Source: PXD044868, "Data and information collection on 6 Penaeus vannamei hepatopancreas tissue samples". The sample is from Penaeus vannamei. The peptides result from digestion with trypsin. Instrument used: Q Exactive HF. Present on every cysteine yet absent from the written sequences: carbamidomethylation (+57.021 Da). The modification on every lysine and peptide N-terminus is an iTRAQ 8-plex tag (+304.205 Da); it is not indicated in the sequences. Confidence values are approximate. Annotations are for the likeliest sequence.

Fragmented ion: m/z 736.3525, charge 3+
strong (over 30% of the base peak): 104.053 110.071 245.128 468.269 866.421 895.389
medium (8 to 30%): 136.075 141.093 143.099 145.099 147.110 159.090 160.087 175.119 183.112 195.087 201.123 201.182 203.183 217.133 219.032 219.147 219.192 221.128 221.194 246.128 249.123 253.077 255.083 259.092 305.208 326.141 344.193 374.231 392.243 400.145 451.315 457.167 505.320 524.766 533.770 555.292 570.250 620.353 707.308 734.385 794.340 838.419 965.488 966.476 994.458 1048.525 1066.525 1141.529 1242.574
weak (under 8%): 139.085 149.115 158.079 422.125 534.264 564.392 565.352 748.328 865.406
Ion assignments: imm(M) at 104.053 | imm(H) at 110.071 | int(VT-H2O) at 183.112 | int(GH) at 195.087 | int(VT) at 201.123 | int(TF-CO) at 221.128 | int(TF) at 249.123 | b1 at 392.243 | y3 at 400.145 | y4 at 457.167 | y5 at 570.250 | b3 at 620.353 | y6 at 707.308 | y7 at 794.340 | a5 at 838.419 | b5 at 866.421 | y8 at 895.389 | b6 at 965.488 | y9 at 994.458 | b7-H2O at 1048.525 | b7 at 1066.525 | y10 at 1141.529 | y11 at 1242.574
Match: SLDDMVTFVTSHLGHDE (firm, 99%)
PTMs: only the fixed ones
Monoisotopic mass: 2206.0519 Da
Precursor error: -7.3 ppm
Cleavages seen: 12 of 16
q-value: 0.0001
Protein match: Protein disulfide isomerase 1 (C7M84_020928, A0A3R7QZU0)
Termini: one end was not made by the enzyme
Order not fixed by the main ion series: L2-D3, D4-M5, H15-E17